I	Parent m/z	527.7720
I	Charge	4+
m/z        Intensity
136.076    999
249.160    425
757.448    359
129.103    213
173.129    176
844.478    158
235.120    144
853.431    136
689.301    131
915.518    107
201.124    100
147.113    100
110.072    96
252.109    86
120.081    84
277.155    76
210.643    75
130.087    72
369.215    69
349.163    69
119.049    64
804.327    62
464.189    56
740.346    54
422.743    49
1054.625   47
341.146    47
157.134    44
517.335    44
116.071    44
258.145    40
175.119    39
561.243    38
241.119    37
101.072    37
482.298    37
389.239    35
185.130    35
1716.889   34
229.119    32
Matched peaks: 101.072 Imm-Q; 110.072 Imm-H; 129.103 y1-H2O; 130.087 y1-NH3; 136.076 Imm-Y; 147.113 y1; 157.134 LA-CO internal; 185.130 LA internal; 201.124 ID-CO internal; 229.119 ID internal; 235.120 PH internal; 241.119 PE(+14.02) internal; 249.160 a2; 252.109 HN internal; 258.145 y2-H2O; 277.155 b2; 341.146 PDQ internal; 349.163 PHN internal; 369.215 PE(+14.02)K internal; 389.239 y3; 422.743 y7++; 464.189 DPHN internal; 482.298 PE(+14.02)KL internal; 517.335 y4; 561.243 PHNPD internal; 689.301 PHNPDQ internal; 740.346 b6; 757.448 y6; 844.478 y7; 915.518 y8; 1716.889 y15
Interpretation: YIDPHNPDQLASPE(+14.02)KLEK, very likely
Modified residues: methylation on E14 | Chemical formula: C94H146N24O31 | Precursor error: +0.1 ppm | Intensity explained: 84% | Backbone bonds with an ion: 9 of 17 | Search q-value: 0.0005 | Source protein: Leucine--tRNA ligase (leuS, P36430) | Residues: 503-520 | Taxon: Bacillus subtilis | Residues the ladder does not order: Y1-I2, P4-N6, P7-L10, P13-E14, L16-E17

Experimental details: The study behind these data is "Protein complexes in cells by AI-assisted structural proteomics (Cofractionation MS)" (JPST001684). Sample source (organism): Bacillus subtilis subsp. subtilis str. 168. Sample conditions: strain: 168. Digestion of the proteins employed trypsin. Note that the instrument was Q Exactive.